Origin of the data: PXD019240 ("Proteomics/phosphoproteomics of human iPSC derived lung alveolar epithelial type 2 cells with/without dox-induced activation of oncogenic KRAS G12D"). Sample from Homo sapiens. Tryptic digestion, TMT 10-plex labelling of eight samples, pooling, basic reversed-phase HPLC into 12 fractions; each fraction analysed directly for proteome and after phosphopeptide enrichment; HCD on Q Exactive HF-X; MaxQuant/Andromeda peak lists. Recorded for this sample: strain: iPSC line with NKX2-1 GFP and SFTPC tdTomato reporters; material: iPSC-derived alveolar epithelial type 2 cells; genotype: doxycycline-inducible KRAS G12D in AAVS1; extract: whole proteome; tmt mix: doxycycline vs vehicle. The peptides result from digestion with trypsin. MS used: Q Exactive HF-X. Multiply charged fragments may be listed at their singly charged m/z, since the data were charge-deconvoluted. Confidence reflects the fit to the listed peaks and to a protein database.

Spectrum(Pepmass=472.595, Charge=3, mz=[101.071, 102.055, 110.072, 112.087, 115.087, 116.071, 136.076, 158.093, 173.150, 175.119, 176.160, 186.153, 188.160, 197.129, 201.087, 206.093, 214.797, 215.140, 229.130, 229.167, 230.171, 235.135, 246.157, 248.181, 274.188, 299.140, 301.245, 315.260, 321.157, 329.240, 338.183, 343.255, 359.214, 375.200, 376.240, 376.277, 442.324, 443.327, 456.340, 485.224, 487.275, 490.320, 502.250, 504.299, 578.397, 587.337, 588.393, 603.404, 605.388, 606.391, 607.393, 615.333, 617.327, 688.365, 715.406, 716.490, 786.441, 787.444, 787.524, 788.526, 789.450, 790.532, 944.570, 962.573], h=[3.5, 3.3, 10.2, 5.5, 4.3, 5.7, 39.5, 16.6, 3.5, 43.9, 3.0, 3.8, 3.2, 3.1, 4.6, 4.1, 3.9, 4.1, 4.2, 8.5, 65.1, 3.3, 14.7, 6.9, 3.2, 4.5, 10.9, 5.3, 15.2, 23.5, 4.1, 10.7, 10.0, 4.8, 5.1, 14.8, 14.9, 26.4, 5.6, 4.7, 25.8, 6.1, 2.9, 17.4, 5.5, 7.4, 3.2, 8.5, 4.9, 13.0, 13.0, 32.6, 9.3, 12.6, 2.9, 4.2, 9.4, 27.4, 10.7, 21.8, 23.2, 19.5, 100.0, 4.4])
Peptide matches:
#1 (tmt)-EQQLAEIEAR	0.99
Mods: a TMT 6/10/11-plex tag on the N-terminus
Elemental formula: C57[13C]4H103N16[15N]O21
Calculated monoisotopic mass: 1414.7619 Da
Intensity explained: 32%
Bond coverage: 8 of 9
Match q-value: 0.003
Residues the ladder does not order: E6-I7
Matched peaks:
- 101.071: immonium Q
- 102.055: immonium E
- 112.087: immonium R-NH3
- 158.093: y1-NH3
- 175.119: y1
- 229.130: y2-NH3
- 230.171: tag ion
- 246.157: y2
- 359.214: b1
- 375.200: y3
- 487.275: b2
- 587.337: a3
- 615.333: b3
- 617.327: y5
- 688.365: y6